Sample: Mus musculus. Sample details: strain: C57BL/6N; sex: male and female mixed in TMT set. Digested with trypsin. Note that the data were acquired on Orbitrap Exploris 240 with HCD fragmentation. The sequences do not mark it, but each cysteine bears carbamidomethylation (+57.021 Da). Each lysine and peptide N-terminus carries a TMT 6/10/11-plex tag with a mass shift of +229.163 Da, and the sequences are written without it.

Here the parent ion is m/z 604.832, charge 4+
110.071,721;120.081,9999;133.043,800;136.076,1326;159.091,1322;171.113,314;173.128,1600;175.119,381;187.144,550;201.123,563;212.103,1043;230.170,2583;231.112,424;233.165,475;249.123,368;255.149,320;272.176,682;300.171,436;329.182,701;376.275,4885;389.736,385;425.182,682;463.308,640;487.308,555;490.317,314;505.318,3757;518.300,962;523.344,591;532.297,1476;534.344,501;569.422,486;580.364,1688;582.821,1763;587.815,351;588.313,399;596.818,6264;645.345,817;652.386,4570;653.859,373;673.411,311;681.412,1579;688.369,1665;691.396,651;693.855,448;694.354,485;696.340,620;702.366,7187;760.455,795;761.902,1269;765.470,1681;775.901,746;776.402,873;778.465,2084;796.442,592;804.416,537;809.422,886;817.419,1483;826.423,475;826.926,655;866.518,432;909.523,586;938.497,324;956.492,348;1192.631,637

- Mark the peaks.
  120.08: F immonium, 136.08: Y immonium, 212.10: internal PN, 230.17: intact tag, 231.11: internal FT-H2O, 249.12: internal FT, 376.28: y1, 487.31: y2-H2O, 505.32: y2, 532.30: b8²⁺, 587.82: b9-H2O²⁺, 588.31: b9-H2O²⁺ 13C, 596.82: b9²⁺, 645.35: b10²⁺, 652.39: y3, 693.86: b11-NH3²⁺, 694.35: b11-NH3²⁺ 13C, 702.37: b11²⁺, 765.47: y4, 775.90: b12²⁺, 776.40: b12²⁺ 13C, 817.42: b13-H2O²⁺, 826.42: b13²⁺, 826.93: b13²⁺ 13C, 866.52: y5, 956.49: b15²⁺, 1192.63: b9

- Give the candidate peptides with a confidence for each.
  YVRPGGGFEPNFTLFEK
Chance of being right: 99%

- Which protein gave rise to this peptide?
  Glutathione peroxidase 1 (Gpx1, P11352), residues 96 to 112.

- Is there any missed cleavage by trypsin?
  There are none.